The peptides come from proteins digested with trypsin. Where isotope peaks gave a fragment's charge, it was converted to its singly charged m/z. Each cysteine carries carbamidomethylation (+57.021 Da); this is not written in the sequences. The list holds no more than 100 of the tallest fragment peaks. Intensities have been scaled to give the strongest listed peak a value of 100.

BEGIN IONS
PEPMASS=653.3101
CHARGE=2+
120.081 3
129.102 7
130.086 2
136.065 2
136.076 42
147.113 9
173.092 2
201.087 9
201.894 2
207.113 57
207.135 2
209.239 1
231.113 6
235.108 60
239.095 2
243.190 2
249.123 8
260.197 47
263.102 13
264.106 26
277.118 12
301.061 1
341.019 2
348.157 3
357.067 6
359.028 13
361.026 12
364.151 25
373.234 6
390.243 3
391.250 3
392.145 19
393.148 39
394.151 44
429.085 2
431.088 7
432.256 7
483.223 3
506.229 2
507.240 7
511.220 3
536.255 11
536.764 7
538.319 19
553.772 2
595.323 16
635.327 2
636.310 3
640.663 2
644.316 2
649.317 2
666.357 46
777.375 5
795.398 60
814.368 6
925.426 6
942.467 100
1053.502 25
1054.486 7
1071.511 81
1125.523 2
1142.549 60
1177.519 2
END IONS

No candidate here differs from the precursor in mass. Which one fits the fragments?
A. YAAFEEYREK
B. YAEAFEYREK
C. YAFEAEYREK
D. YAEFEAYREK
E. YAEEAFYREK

D: YAEFEAYREK. The number of matched b and y ions is 7 for A, 9 for B, 9 for C, 12 for D and 9 for E.

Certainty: 99%
Peaks accounted for:
- 120.081: imm(F)
- 129.102: y1-H2O
- 130.086: y1-NH3
- 136.076: imm(Y)
- 147.113: y1
- 173.092: int. AE-CO
- 201.087: int. AE
- 207.113: a2
- 235.108: b2
- 249.123: int. EF-CO
- 277.118: int. EF
- 348.157: int. AEF
- 364.151: b3
- 432.256: y3
- 483.223: a4
- 511.220: b4
- 536.255: y8 2+
- 595.323: y4
- 666.357: y5
- 795.398: y6
- 942.467: y7
- 1053.502: y8-H2O
- 1054.486: y8-NH3
- 1071.511: y8
- 1125.523: y9-NH3
- 1142.549: y9